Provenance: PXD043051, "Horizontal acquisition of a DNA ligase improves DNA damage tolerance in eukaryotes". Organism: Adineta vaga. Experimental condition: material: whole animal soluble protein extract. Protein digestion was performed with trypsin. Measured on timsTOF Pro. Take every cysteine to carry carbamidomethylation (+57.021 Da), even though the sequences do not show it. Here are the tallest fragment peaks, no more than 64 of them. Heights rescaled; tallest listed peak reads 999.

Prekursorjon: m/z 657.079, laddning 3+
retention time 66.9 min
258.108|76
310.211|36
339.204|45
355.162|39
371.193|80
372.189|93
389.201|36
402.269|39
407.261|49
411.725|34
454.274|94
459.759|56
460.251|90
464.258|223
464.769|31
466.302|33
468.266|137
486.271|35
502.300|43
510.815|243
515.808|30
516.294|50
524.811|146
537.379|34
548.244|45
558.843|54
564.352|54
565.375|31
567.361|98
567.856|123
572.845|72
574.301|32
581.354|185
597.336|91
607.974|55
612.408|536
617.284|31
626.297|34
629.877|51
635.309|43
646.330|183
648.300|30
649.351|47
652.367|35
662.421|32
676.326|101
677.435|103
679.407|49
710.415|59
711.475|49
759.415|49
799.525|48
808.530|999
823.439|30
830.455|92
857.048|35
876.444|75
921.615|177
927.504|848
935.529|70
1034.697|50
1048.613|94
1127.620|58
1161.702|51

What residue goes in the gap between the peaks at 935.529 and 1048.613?
The difference is 113.084, which corresponds to leucine or isoleucine (L/I), residue mass 113.084.

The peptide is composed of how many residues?
18 residues in total.

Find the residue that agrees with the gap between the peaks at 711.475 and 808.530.
Observed 97.055, residue mass 97.053, matched to proline (P).

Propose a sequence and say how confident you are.
KENPKPQLLLPVPLVGVK
Confidence in the match: 99%
Next best: none close

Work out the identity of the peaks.
internal-LPV at 310.21; internal-PQL at 339.20; b3-NH3 at 355.16; b3 at 372.19; y4 at 402.27; b7²⁺ at 411.73; b8-NH3²⁺ at 459.76; internal-PLVGV at 466.30; b8²⁺ at 468.27; b9-H2O²⁺ at 515.81; b9-NH3²⁺ at 516.29; b9²⁺ at 524.81; internal-PKPQL at 564.35; internal-PQLLL at 565.38; b10-NH3²⁺ at 572.85; b10²⁺ at 581.35; b5 at 597.34; y6 at 612.41; b11²⁺ at 629.88; internal-PQLLLP at 662.42; internal-PKPQLL at 677.44; b12²⁺ at 679.41; y7 at 711.48; y15²⁺ at 799.53; y8 at 808.53; y9 at 921.62; b8 at 935.53; y10 at 1034.70; b9 at 1048.61; b10 at 1161.70